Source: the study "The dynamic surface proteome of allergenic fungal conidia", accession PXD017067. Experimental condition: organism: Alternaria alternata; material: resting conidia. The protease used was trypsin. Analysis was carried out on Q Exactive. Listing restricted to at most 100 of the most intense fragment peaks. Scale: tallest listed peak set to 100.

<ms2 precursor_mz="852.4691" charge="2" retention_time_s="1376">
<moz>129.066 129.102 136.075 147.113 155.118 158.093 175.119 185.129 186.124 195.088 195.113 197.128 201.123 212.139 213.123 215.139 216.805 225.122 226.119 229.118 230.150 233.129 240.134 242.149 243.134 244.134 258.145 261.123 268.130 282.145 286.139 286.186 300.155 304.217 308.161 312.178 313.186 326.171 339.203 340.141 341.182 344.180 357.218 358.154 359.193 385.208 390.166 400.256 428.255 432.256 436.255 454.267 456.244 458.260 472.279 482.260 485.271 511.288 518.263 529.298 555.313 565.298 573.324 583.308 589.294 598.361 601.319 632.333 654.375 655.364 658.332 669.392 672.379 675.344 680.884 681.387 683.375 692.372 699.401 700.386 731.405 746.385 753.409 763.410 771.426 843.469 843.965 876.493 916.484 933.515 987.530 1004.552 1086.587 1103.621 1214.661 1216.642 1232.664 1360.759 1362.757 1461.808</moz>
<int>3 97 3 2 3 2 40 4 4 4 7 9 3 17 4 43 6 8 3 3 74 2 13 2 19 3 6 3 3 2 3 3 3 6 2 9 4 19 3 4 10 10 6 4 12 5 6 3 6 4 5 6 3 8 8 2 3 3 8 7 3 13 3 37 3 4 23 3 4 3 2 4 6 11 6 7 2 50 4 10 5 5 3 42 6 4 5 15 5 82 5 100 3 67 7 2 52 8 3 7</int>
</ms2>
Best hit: EITKEVAGLAPYEKR 99%
PTMs: none
Explained intensity: 77%
Bond coverage: 12 of 14
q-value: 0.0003
From protein: 60S ribosomal protein L36 (AA0117_g7793, A0A177DP75)
Residues the ladder does not order: E1-I2, E13-K14
Fragment assignments: 1004.552 = y9 | 933.515 = y8 | 230.150 = internal TK | 1103.621 = y10 | 1232.664 = y11 | 692.372 = y5 | 215.139 = a2 | 763.410 = y6 | 175.119 = y1 | 583.308 = b5-H2O | 601.319 = b5 | 243.134 = b2 | 326.171 = b3-H2O | 212.139 = internal TK-H2O | 876.493 = y7 | 240.134 = internal KE-H2O | 359.193 = internal TKE | 675.344 = y5-NH3 | 341.182 = internal TKE-H2O | 700.386 = b6 | 344.180 = b3 | 472.279 = b4 | 518.263 = internal PYEK | 458.260 = y8-H2O(2+) | 1360.759 = y12 | 225.122 = b2-H2O | 681.387 = y12(2+)+i | 1461.808 = y13 | 1214.661 = y11-H2O | 258.145 = internal KE | 390.166 = internal PYE | 454.267 = b4-H2O | 680.884 = y12(2+) | 771.426 = b7 | 987.530 = y9-NH3 | 843.965 = p-NH3(2+) | 916.484 = y8-NH3 | 731.405 = y13(2+) | 746.385 = y6-NH3 | 185.129 = internal LA | 843.469 = p-H2O(2+) | 432.256 = y3 | 313.186 = internal AGLA | 136.075 = immonium Y | 229.118 = internal EV | 286.186 = y2-NH3 | 129.066 = internal AG | 753.409 = b7-H2O | 573.324 = a5 | 555.313 = b11(2+) | 201.123 = internal EV-CO | 300.155 = internal EVA | 339.203 = internal GLAP | 1086.587 = y10-NH3 | 261.123 = internal PY | 233.129 = internal PY-CO | 242.149 = internal AGL | 158.093 = y1-NH3 | 282.145 = internal EVA-H2O